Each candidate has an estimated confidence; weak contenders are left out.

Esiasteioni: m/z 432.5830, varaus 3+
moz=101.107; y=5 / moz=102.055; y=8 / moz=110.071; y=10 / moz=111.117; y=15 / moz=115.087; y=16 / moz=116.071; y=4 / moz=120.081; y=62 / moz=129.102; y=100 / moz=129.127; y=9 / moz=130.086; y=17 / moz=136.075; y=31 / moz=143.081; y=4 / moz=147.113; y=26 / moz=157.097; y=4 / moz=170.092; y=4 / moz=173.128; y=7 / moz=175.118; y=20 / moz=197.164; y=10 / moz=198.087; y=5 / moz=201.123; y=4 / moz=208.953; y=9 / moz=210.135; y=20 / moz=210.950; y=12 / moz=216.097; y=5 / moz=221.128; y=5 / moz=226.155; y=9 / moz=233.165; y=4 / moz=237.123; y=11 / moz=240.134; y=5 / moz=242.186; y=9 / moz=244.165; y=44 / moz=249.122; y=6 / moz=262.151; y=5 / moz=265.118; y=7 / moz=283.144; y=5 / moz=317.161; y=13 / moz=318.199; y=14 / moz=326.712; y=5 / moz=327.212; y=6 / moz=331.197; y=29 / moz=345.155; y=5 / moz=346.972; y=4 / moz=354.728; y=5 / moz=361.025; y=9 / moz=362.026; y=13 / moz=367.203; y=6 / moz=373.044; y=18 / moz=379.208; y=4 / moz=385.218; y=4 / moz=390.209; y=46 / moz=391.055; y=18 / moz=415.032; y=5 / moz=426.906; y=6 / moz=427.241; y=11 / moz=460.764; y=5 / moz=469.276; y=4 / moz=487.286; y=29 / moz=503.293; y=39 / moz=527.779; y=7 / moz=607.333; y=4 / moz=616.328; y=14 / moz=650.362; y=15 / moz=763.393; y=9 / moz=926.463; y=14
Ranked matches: {"KIKYFEGVSPK": "99%"}
Mods: none; Elemental formula: C62H98N14O16; Monoisotopic mass: 1294.7285 Da; Explained intensity: 49%; Bond coverage: 8 of 10
Interpreted peaks:
mz,ion
101.107,a1
102.055,imm E
120.081,imm F
129.102,y1-H2O
130.086,y1-NH3
136.075,imm Y
147.113,y1
157.097,y3-H2O 2+
226.155,y2-H2O
242.186,b2
244.165,y2
331.197,y3
426.906,precursor-NH3 3+
469.276,y5-H2O
487.286,y5
527.779,y9 2+
616.328,y6
763.393,y7
926.463,y8

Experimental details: Species: Homo sapiens. Experimental condition: treatment: untreated. Peptides were produced with trypsin as the protease. Acquisition: HCD on Orbitrap Exploris 240.